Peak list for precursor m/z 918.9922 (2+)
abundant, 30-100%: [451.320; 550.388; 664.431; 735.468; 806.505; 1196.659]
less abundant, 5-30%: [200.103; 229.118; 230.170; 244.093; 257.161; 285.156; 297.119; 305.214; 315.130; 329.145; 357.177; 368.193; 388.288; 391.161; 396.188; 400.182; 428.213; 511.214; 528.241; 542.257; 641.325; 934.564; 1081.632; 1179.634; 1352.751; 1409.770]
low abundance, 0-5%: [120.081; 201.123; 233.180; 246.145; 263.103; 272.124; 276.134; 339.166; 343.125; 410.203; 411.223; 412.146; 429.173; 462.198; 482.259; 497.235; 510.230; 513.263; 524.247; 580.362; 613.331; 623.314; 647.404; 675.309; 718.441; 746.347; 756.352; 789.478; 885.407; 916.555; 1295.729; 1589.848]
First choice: LDQAGGVDFQAANVK[TMTpro]
Conf.: 0.99
PTMs: a TMTpro tag on K15
Calculated monoisotopic mass: 1835.9702 Da
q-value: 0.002
Precursor neutral mass: 1835.970 Da
Order not fixed by the main ion series: L1-D2
Assigned peaks: 451.320 y1, 806.505 y5, 735.468 y4, 664.431 y3, 550.388 y2, 1196.659 y8, 357.177 b3, 1081.632 y7, 934.564 y6, 1409.770 y11, 244.093 int DQ, 305.214 cleaved tag, 200.103 int QA, 229.118 b2, 428.213 b4, 1179.634 y8-17, 315.130 int DQA, 329.145 int GGVD, 285.156 int ANV, 1352.751 y10, 542.257 b6, 641.325 b7, 391.161 int DFQ, 462.198 int DFQA, 613.331 a7, 756.352 b8, 789.478 y5-17, 1295.729 y9, 272.124 int GVD, 276.134 int FQ, 120.081 imm. F, 410.203 b4-18, 623.314 b7-18, 524.247 b6-18, 263.103 int DF, 201.123 a2, 647.404 y3-17, 718.441 y4-17, 885.407 b9-18, 339.166 b3-18

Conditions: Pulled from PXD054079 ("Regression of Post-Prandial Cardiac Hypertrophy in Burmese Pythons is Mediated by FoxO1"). Species of origin: Python bivittatus. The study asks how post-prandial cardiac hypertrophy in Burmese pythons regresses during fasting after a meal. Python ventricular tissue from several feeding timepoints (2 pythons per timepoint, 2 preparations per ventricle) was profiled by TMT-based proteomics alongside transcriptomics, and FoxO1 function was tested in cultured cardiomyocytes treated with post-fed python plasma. Conditions of this sample: material: heart ventricle tissue; mixed: pooled feeding timepoints (TMT multiplex). Cleavage enzyme: trypsin. Tandem mass spectra were obtained on Q Exactive HF-X. Multiply charged fragments may be listed at their singly charged m/z, since the data were charge-deconvoluted.